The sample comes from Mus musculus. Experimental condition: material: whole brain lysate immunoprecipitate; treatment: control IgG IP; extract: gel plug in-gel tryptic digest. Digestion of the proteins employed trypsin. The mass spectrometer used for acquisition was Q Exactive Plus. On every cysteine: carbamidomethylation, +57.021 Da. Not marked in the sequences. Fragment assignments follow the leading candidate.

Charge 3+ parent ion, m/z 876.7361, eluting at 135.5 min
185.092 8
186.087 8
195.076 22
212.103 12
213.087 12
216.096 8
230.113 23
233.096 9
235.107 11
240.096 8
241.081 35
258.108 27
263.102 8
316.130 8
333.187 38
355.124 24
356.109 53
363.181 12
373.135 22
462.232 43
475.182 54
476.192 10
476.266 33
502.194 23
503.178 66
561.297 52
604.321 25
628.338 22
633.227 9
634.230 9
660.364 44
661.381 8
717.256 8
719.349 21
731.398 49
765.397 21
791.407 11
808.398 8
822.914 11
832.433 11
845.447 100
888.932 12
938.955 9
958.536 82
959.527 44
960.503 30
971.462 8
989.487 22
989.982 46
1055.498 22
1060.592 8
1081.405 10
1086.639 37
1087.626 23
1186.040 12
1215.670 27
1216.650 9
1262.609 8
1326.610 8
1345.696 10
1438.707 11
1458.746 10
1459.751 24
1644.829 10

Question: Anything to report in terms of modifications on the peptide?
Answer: No reportable modification.

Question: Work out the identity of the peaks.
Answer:
y3 +TGR 333.19
y4 +E 462.23
y5 +V 561.30
y6 +V 660.36
y7 +A 731.40
y8 +N 845.45
y9 +I 958.54
y10 +K 1086.64
y11 +E 1215.67
y13 +NE 1458.75
y14²⁺ +A 765.40
y15 +D 1644.83
y15²⁺ 822.91
y17²⁺ +TM 938.96
y18²⁺ +T 989.49
y21²⁺ +DFM 1186.04
b2 +QE 258.11
b3 +D 373.14
b2-H2O 240.10
b2-NH3 241.08
b3-H2O 355.12
b3-NH3 356.11
b4-H2O 502.19
b4-NH3 503.18
b5-H2O 633.23
b5-NH3 634.23
b9-H2O 1081.41
a2 230.11
int AN 186.09
int MT 233.10
int DF-CO 235.11
int DF 263.10
y18²⁺+i 989.98

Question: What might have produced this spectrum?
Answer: QEDFMTTMDANEEKINAVVETGR (0.99)